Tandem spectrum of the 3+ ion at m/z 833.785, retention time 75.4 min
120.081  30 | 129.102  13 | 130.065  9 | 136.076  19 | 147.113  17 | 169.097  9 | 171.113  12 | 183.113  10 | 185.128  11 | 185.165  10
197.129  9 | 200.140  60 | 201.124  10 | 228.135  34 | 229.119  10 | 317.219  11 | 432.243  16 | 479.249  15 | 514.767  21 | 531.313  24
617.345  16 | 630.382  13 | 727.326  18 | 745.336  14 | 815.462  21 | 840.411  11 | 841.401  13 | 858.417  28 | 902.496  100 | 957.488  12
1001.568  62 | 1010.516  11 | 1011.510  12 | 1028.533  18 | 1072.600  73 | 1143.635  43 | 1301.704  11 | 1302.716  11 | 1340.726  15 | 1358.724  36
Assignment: NLTDDSVIVALGGTAAVSNAVVDAVK, 99%
Mods: none; Formula: C107H183N29O39; Monoisotopic mass: 2498.3228 Da; Intensity explained: 80%; Backbone bonds with an ion: 17 of 25; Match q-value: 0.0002; Cleavage: one end was not made by the enzyme; Order not shown by the fragments: N1-L2, T3-V7, G13-T14, N19-A20, A24-V25
Matched peaks: 902.496 (y9) | 1072.600 (y11) | 1001.568 (y10) | 200.140 (a2) | 1143.635 (y12) | 1358.724 (y15) | 228.135 (b2) | 858.417 (b8) | 531.313 (y5) | 815.462 (y8) | 1028.533 (b10) | 727.326 (b7-H2O) | 147.113 (y1) | 432.243 (y4) | 1340.726 (y15-H2O) | 745.336 (b7) | 630.382 (y6) | 129.102 (y1-H2O) | 841.401 (b8-NH3) | 171.113 (internal VA) | 957.488 (b9) | 317.219 (y3) | 1302.716 (y14 iso1) | 840.411 (b8-H2O) | 1301.704 (y14) | 185.128 (internal AL) | 1010.516 (b10-H2O)

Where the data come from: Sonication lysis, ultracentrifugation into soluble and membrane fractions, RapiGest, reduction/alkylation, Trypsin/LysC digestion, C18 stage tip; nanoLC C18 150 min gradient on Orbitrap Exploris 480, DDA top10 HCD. Digested with trypsin. Instrument of acquisition: Orbitrap Exploris 480.